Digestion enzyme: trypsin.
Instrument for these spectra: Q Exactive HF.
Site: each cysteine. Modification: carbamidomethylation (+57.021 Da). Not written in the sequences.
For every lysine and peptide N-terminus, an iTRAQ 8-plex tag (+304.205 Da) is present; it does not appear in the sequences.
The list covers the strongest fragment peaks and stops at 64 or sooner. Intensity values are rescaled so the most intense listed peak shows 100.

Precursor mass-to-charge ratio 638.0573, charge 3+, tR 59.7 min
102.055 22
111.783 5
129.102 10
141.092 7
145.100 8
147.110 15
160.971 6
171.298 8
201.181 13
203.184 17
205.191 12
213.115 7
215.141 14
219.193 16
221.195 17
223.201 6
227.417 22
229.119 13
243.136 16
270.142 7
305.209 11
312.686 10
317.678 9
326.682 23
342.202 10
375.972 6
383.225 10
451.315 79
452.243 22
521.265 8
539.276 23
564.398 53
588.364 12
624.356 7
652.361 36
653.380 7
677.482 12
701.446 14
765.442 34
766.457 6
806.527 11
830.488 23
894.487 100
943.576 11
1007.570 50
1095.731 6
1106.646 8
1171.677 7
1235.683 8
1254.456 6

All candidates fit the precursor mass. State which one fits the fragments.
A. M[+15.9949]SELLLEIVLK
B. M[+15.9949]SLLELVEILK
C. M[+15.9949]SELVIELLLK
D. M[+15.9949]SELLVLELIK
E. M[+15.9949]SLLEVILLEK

Option B.

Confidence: firm
Fragment annotation: 102.055 [immonium E], 229.119 [VE internal], 305.209 [whole tag], 342.202 [ELV internal], 451.315 [y(1)], 452.243 [b(1)], 521.265 [b(2)-H2O], 539.276 [b(2)], 564.398 [y(2)], 588.364 [b(3)-CH4SO], 652.361 [b(3)], 677.482 [y(3)], 701.446 [b(4)-CH4SO], 765.442 [b(4)], 806.527 [y(4)], 830.488 [b(5)-CH4SO], 894.487 [b(5)], 943.576 [b(6)-CH4SO], 1007.570 [b(6)], 1106.646 [b(7)], 1171.677 [b(8)-CH4SO], 1235.683 [b(8)]